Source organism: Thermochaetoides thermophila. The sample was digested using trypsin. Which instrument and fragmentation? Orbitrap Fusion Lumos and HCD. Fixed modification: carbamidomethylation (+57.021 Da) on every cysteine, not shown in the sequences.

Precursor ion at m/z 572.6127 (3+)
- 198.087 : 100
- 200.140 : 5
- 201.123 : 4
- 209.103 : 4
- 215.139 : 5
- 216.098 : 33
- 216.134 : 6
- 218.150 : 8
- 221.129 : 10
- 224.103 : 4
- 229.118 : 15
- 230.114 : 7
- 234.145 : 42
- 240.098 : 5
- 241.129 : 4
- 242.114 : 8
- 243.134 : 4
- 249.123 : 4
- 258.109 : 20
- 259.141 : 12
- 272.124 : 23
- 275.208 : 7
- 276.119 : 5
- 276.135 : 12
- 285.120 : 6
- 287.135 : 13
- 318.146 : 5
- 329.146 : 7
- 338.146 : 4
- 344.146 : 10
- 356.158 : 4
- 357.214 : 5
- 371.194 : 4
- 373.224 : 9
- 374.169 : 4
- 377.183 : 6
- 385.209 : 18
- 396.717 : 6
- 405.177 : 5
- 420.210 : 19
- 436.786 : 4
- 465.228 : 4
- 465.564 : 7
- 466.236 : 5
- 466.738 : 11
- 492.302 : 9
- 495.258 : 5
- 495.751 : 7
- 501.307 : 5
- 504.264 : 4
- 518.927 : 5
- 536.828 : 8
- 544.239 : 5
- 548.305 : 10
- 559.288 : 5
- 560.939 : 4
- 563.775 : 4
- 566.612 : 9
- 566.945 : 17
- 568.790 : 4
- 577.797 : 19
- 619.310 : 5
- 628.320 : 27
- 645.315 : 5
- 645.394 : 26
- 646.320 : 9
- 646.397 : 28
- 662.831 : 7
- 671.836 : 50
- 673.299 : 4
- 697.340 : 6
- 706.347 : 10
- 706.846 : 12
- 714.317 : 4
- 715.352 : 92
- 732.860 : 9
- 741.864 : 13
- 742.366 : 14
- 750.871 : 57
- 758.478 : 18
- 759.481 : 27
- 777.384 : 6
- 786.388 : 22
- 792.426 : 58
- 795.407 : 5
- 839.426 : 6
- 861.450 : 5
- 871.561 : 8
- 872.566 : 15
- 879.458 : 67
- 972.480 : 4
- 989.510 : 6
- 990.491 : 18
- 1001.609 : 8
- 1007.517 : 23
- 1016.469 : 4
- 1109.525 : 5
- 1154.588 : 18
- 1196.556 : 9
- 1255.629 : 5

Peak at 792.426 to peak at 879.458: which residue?
Observed 87.032, residue mass 87.032, matched to serine (S).

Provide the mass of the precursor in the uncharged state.
Take the m/z, subtract 1.00728, multiply what remains by 3, and you get 1714.816 Da.

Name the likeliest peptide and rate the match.
GSAASSTFQSPFKGESK, secure

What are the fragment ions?
  198.087 b3-H2O
  715.352 y13 2+
  879.458 y8
  792.426 y7
  750.871 y14 2+
  671.836 y12 2+
  234.145 y2
  216.098 b3
  628.320 y11 2+
  1007.517 y9
  786.388 y15 2+
  258.109 internal SST-H2O
  420.210 y4
  577.797 y10 2+
  990.491 y9-NH3
  1154.588 y10
  566.945 p-H2O 3+ isotope
  742.366 y14-H2O 2+ isotope
  741.864 y14-H2O 2+
  287.135 b4
  706.846 y13-NH3 2+
  276.135 internal FQ
  259.141 a4
  706.347 y13-H2O 2+
  221.129 internal TF-CO
  548.305 y5
  566.612 p-H2O 3+
  373.224 internal PFK
  646.320 internal PFKGES
  662.831 y12-H2O 2+
  230.114 internal SAA
  495.751 y9-NH3 2+
  777.384 y15-H2O 2+
  377.183 internal TFQ
  216.134 y2-H2O
  396.717 y7 2+
  989.510 y9-H2O
  544.239 b7-H2O
  1255.629 y11
  559.288 internal PFKGE
  861.450 y8-H2O
  276.119 internal SST
  495.258 y9-H2O 2+
  619.310 y11-H2O 2+
  356.158 b5-H2O
  374.169 b5
  249.123 internal TF
  504.264 y9 2+
  568.790 y10-H2O 2+

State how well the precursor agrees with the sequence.
Calc. m/z 572.6127, error 0.0 ppm.